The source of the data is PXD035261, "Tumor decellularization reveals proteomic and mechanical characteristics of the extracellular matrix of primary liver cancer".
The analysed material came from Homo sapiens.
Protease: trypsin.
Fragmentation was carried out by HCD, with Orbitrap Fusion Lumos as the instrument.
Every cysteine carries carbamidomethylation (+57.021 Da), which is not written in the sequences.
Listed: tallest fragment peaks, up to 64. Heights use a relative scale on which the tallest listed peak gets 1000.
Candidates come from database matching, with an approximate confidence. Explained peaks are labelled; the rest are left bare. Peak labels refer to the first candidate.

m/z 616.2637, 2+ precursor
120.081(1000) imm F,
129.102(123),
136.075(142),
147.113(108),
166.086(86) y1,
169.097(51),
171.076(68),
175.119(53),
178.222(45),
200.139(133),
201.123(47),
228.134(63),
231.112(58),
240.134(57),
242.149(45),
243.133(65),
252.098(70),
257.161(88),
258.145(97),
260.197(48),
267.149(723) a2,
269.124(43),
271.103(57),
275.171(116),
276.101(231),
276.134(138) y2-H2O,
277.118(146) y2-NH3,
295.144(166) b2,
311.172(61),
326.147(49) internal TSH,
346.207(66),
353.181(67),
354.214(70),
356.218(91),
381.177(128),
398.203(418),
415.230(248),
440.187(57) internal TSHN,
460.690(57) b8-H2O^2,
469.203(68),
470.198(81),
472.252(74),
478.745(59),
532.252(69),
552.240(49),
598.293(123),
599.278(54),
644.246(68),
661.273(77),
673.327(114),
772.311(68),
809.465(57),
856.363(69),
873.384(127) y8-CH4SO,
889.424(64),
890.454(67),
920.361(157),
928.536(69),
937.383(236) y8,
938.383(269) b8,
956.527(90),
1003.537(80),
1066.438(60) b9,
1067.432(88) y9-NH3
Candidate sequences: {"FFTSHNGM[+15.9949]QF": 0.35}
Precursor neutral mass: 1230.513 Da